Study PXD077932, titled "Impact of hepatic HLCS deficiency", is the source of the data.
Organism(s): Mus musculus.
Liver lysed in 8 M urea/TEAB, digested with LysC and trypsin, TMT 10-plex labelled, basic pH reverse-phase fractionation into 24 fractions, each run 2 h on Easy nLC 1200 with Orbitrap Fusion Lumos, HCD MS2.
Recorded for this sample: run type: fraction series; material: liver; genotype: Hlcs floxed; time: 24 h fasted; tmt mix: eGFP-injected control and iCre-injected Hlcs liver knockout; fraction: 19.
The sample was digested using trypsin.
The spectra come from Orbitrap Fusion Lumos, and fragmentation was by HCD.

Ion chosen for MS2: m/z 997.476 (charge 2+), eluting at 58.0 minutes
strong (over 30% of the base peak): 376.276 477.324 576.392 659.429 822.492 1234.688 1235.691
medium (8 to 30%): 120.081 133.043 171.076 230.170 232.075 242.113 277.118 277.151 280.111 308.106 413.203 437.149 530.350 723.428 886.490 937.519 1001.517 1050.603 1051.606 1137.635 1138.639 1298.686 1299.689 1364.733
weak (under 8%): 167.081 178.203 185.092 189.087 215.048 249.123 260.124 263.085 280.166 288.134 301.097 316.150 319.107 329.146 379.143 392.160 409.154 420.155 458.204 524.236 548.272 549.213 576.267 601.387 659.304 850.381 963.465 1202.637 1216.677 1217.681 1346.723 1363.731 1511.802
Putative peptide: TSAC[Carbamidomethyl]FEPSLDYM[Oxidation]VTK[TMT6plex] (very high, 99%)
Calculated mass: 1992.9376 Da; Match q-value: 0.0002; From protein: Carbamoyl-phosphate synthase [ammonia], mitochondrial (Cps1, Q8C196); Position in protein: 758-772; Order not fixed by the main ion series: T1-S2, F5-E6, P7-L9
Peak assignments:
ion	m/z
y9-CH4SO	1234.69
y2	477.32
y5-CH4SO	822.49
y1	376.28
y3	576.39
y4-CH4SO	659.43
y6-CH4SO	937.52
b3-H2O	242.11
whole tag	230.17
C(cam) immonium	133.04
int PSLD	413.20
F immonium	120.08
b2-H2O	171.08
y8-CH4SO isotope	1138.64
int C[Carbamidomethyl]FE	437.15
y9	1298.69
y5	886.49
y6	1001.52
y4	723.43
y8-CH4SO	1137.64
y7-CH4SO isotope	1051.61
y7-CH4SO	1050.60
b2	189.09
b4	420.16
int SAC[Carbamidomethyl]	319.11
y10-CH4SO	1363.73
b3	260.12
int SLD	316.15
a4	392.16
int SAC[Carbamidomethyl]-H2O	301.10
int AC[Carbamidomethyl]F	379.14
int PSLDY	576.27
b5-H2O	549.21